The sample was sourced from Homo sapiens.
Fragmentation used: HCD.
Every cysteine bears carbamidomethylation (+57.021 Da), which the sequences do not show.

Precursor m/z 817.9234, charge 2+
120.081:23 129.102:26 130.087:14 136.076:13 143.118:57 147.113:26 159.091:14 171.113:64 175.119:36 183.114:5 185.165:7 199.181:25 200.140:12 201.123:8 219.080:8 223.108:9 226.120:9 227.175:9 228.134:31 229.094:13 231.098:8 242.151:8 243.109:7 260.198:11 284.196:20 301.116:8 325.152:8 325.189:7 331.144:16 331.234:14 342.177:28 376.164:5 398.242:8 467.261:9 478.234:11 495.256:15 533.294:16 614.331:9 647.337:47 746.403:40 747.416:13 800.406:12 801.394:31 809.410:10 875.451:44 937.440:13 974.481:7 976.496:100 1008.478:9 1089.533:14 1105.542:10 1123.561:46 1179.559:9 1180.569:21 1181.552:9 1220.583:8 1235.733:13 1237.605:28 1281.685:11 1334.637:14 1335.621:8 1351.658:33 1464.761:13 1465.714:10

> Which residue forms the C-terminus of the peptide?
Lysine (K).

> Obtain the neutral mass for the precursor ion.
1633.832 Da, where the mass equals 2 times (m/z − 1.00728).

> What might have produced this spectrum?
AVLNNFTEVNSDALK
Confidence: 0.99

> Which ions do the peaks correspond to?
147.113,y1 +K
260.198,y2 +L
331.234,y3 +A
533.294,y5 +SD
647.337,y6 +N
746.403,y7 +V
875.451,y8 +E
976.496,y9 +T
1123.561,y10 +F
1237.605,y11 +N
1351.658,y12 +N
171.113,b2 +AV
284.196,b3 +L
398.242,b4 +N
129.102,y1-H2O
130.087,y1-NH3
1105.542,y10-H2O
1220.583,y11-NH3
1334.637,y12-NH3
495.256,b5-NH3
143.118,a2
809.410,prec-NH3 2+
200.140,internal LN-CO
228.134,internal LN
229.094,internal NN
231.098,internal TE
342.177,internal LNN
376.164,internal NNF
120.081,imm. F

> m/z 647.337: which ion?
Peak m/z 647.337 -> y6: the last 6 residues (NSDALK), charge 1+.

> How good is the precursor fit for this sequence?
The calculated m/z is 817.9229, so the error is +0.7 ppm.